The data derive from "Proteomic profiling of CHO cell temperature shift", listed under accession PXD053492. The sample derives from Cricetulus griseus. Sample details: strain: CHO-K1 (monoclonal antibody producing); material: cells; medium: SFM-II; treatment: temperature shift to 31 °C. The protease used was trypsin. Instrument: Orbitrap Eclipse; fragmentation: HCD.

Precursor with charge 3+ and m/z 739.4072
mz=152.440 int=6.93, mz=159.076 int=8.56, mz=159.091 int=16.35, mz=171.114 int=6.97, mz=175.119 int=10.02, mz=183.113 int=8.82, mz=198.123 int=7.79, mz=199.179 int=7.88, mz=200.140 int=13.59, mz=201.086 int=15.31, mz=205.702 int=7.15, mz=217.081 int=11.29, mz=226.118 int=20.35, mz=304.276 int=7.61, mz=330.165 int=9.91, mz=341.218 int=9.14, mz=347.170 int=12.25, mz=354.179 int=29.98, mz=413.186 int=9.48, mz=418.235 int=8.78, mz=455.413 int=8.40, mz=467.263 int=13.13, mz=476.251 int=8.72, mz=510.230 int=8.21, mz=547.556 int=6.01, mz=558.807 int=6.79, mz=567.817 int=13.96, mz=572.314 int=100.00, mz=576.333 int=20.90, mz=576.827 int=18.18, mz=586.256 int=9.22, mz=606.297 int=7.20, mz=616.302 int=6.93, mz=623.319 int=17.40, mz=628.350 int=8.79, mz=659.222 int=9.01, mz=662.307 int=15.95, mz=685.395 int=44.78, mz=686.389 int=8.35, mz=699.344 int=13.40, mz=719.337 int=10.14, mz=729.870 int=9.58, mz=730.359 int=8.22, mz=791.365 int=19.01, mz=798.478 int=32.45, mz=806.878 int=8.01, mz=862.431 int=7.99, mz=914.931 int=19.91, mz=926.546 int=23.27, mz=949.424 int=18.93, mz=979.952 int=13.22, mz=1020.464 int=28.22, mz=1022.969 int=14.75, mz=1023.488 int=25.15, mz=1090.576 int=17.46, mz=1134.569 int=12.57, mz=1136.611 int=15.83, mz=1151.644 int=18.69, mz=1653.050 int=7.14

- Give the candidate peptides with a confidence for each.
  FAQYLISELPQQILPTAQR, 99%

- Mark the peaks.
  - 175.12: y1
- 330.17: int(ISE)
- 347.17: b3
- 354.18: int(PQQ)
- 467.26: int(LPQQ)
- 476.25: int(AQYL)
- 510.23: b4
- 567.82: y10-NH3^2
- 572.31: y5
- 576.33: y10^2
- 606.30: b5-NH3
- 623.32: b5
- 685.40: y6
- 798.48: y7
- 926.55: y8
- 1151.64: y10

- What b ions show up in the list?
  b3, b4 and b5.

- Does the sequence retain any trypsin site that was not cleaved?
  No.

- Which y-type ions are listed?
  y1, y5, y6, y7, y8 and y10.